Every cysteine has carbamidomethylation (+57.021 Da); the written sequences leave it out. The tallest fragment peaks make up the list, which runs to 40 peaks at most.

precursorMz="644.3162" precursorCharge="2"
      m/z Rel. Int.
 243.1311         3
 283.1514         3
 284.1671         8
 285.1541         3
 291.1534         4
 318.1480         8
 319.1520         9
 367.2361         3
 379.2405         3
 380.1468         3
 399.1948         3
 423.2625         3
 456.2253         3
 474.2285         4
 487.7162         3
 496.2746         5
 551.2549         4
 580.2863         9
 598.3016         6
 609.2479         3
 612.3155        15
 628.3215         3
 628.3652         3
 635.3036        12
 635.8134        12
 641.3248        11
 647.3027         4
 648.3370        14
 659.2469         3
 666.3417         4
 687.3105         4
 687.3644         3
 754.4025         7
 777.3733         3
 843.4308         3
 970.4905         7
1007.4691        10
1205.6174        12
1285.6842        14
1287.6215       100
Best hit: M(ox)GIESLLEDHK
Estimated confidence: high
Theoretical neutral mass: 1286.6177 Da | Error: +0.2 ppm | Share of listed intensity explained: 57% | Backbone bonds with an ion: 5 of 10 | Species: Saccharomyces cerevisiae | Observed mass: 1286.618 Da
Peaks accounted for: 284.1671 is y2 | 399.1948 is y3 | 641.3248 is y5 | 754.4025 is y6 | 970.4905 is y8 | 318.1480 is b3 | 647.3027 is b6 | 612.3155 is precursor-CH4SO++ | 635.3036 is precursor-H2O++ | 635.8134 is precursor-NH3++ | 1287.6215 is precursor

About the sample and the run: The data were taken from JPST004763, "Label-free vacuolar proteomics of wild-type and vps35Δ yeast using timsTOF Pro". Sampled organism(s): Saccharomyces cerevisiae. Sample details: strain: BY4741; material: isolated vacuoles; genotype: wild type; time: stationary phase. Digestion enzyme: trypsin. Acquired on timsTOF Pro.